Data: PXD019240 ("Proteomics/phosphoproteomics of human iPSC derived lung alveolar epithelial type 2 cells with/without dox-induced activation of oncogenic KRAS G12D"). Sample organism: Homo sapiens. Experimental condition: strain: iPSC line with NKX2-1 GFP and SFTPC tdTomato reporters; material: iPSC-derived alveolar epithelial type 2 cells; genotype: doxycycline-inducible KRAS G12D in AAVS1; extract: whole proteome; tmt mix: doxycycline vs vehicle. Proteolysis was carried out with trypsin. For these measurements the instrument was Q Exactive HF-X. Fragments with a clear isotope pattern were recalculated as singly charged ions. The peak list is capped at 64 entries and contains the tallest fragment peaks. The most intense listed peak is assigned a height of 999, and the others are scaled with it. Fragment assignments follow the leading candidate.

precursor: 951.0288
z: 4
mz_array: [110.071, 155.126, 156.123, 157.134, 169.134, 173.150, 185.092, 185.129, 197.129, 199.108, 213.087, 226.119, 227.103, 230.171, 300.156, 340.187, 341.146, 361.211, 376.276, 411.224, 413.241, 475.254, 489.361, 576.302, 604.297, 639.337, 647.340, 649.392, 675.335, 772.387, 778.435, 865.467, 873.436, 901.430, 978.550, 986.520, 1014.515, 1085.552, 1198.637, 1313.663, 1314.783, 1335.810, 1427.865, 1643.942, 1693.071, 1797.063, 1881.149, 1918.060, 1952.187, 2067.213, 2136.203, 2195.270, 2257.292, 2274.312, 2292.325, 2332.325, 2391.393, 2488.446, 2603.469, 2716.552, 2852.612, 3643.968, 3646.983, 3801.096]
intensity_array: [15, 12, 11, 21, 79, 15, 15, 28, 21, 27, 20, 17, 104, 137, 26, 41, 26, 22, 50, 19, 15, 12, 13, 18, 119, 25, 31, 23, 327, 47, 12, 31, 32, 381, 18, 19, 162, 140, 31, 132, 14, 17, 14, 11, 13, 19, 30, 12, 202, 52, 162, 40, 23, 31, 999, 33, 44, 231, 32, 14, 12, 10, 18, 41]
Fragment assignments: 376.276 y1 +K[+229.1629] | 489.361 y2 +L | 649.392 y3 +C[+57.0215] | 778.435 y4 +E | 865.467 y5 +S | 978.550 y6 +L | 1335.810 y7 +K[+229.1629] | 1693.071 y8 +K[+229.1629] | 1881.149 y10 +ST | 1952.187 y11 +A | 2067.213 y12 +D | 2195.270 y13 +Q | 2292.325 y14 +P | 2391.393 y15 +V | 2488.446 y16 +P | 2603.469 y17 +D | 2716.552 y18 +L | 361.211 b1 +[+229.1629]-M | 475.254 b3 +GG | 604.297 b4 +E | 675.335 b5 +A | 772.387 b6 +P | 901.430 b7 +E | 1014.515 b8 +L | 1085.552 b9 +A | 1198.637 b10 +L | 1313.663 b11 +D | 2274.312 y14-H2O | 576.302 a4 | 647.340 a5 | 873.436 a7 | 986.520 a8 | 3801.096 parent | 157.134 internal LA-CO | 169.134 internal PV-CO | 185.092 internal DP-CO | 185.129 internal LA | 197.129 internal PV | 199.108 internal PE-CO | 213.087 internal DP | 226.119 internal PQ | 227.103 internal PE | 300.156 internal ALD | 340.187 internal PEL | 341.146 internal PQD | 411.224 internal APEL | 413.241 internal LALD | 639.337 internal PELALD | 230.171 whole tag
Candidate peptides: {"[+229.1629]-MGGEAPELALDPVPQDASTK[+229.1629]K[+229.1629]LSEC[+57.0215]LK[+229.1629]": "secure, 99%"}
Calculated mass: 3800.0875 Da
Precursor error: -0.4 ppm
Intensity explained: 91%
From protein: Apoptosis regulator BAX (BAX, Q07812)
Position in protein: 38-64
Order taken from the database: S18-T19